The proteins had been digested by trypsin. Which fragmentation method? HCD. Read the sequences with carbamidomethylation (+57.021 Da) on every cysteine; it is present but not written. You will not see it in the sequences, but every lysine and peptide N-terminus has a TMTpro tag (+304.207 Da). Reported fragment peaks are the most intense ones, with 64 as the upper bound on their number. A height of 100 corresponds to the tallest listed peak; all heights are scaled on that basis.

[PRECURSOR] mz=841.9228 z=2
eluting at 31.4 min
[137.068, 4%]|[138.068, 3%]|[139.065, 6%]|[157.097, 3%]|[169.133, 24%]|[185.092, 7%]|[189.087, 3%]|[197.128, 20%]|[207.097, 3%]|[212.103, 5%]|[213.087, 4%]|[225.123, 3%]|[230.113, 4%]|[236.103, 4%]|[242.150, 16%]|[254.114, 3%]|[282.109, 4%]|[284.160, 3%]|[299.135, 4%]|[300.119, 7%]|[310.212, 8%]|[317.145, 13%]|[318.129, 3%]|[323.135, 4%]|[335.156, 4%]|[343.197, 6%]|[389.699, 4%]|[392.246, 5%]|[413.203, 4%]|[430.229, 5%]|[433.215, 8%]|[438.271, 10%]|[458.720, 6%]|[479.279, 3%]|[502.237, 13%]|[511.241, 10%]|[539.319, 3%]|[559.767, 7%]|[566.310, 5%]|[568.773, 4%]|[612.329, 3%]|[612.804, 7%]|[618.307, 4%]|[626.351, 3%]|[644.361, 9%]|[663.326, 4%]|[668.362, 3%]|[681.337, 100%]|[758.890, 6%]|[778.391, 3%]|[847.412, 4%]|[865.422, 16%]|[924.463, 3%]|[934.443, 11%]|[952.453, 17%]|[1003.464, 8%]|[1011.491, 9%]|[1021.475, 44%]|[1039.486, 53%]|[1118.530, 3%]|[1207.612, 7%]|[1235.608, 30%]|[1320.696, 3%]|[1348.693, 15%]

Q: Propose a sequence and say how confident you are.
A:
- SSSDPSSSPVLQTS - confident

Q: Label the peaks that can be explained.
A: 207.097 -> y2; 335.156 -> y3; 644.361 -> y6; 392.246 -> b1; 479.279 -> b2; 566.310 -> b3; 681.337 -> b4; 778.391 -> b5; 865.422 -> b6; 952.453 -> b7; 1039.486 -> b8; 1235.608 -> b10; 1348.693 -> b11; 189.087 -> y2-H2O; 317.145 -> y3-H2O; 318.129 -> y3-NH3; 430.229 -> y4-H2O; 626.351 -> y6-H2O; 663.326 -> b4-H2O; 847.412 -> b6-H2O; 934.443 -> b7-H2O; 1021.475 -> b8-H2O; 1118.530 -> b9-H2O; 924.463 -> a7; 1011.491 -> a8; 1207.612 -> a10; 1320.696 -> a11; 157.097 -> int(PS-CO); 169.133 -> int(PV-CO); 185.092 -> int(PS); 197.128 -> int(PV); 212.103 -> int(QT-H2O); 213.087 -> int(DP); 230.113 -> int(QT); 242.150 -> int(LQ); 282.109 -> int(SDP-H2O); 284.160 -> int(SPV); 300.119 -> int(SDP); 310.212 -> int(PVL); 343.197 -> int(LQT); 438.271 -> int(PVLQ); 539.319 -> int(PVLQT)

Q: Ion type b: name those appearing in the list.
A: b1, b2, b3, b4, b5, b6, b7, b8, b10 and b11.